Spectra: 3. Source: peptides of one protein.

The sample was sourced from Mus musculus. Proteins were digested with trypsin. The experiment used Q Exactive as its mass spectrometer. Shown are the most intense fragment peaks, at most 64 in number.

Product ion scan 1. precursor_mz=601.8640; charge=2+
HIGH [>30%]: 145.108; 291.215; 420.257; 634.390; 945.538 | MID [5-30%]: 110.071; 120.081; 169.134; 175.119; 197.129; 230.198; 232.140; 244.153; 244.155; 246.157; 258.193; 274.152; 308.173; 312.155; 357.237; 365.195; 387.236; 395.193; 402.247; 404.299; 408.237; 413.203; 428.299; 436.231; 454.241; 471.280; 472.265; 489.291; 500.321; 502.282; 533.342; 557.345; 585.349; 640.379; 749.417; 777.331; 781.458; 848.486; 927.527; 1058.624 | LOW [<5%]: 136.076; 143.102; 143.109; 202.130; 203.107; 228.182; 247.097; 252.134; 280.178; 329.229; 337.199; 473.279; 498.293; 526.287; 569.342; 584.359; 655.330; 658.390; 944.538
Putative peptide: (+144.10)-IPVDTLEK(+144.10)
How sure: very strong
Annotation: {"945.538": "y7", "145.108": "whole tag", "291.215": "y1", "634.390": "y4", "420.257": "y2", "749.417": "y5", "258.193": "b1", "230.198": "a1", "312.155": "PVD internal", "533.342": "y3", "413.203": "PVDT internal", "848.486": "y6", "402.247": "y2-18", "927.527": "y7-18", "655.330": "PVDTLE internal", "526.287": "PVDTL internal", "569.342": "b4"}

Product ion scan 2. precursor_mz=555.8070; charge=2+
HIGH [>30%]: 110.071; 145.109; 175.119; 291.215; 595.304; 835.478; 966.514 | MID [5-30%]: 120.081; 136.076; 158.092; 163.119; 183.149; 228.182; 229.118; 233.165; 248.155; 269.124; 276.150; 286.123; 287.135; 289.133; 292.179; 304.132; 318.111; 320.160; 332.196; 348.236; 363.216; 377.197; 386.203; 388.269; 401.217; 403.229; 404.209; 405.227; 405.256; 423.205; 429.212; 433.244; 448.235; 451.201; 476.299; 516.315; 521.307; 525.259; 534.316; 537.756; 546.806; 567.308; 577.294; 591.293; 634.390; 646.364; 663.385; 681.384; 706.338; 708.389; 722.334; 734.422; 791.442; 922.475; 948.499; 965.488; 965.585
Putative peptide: (+144.10)-MTAFIVER
How sure: very strong
Annotation: {"175.119": "y1", "145.109": "whole tag", "595.304": "b4", "448.235": "b3", "734.422": "y6", "120.081": "imm(F)", "276.150": "b1", "663.385": "y5", "320.160": "TAF internal", "248.155": "a1", "708.389": "b5", "158.092": "y1-17", "567.308": "a4", "516.315": "y4", "287.135": "y2-17", "386.203": "y3-17", "377.197": "b2", "546.806": "p-18^2", "403.229": "y3", "433.244": "TAFI internal", "332.196": "y5^2", "577.294": "b4-18", "646.364": "y5-17"}

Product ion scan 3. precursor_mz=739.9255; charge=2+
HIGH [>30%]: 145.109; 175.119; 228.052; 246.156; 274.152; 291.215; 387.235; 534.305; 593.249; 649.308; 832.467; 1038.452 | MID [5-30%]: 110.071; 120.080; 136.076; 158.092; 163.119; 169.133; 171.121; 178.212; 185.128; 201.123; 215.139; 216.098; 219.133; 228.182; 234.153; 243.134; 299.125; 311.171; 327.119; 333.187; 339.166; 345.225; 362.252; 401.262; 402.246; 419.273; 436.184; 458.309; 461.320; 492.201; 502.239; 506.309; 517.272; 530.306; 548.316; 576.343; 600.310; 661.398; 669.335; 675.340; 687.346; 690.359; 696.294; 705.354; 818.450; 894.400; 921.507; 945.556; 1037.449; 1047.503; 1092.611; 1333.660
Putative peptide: (+144.10)-ELFLGNIEQK(+144.10)
How sure: very strong
Annotation: {"291.215": "y1", "145.109": "whole tag", "387.235": "b2", "274.152": "b1", "534.305": "b3", "246.156": "a1", "832.467": "y6", "506.309": "a3", "945.556": "y7", "402.246": "y2-17", "120.080": "imm(F)", "419.273": "y2", "548.316": "y3", "1092.611": "y8", "818.450": "b6", "661.398": "y4", "530.306": "y3-18", "401.262": "y2-18"}

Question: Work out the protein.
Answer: Complex I assembly factor ACAD9, mitochondrial (Acad9, Q8JZN5).

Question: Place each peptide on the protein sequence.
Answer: ELFLGNIEQK (46-55), IPVDTLEK (97-104), MTAFIVER (246-253).

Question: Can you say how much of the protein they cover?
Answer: Sequence coverage is 4% (26 of 625 residues).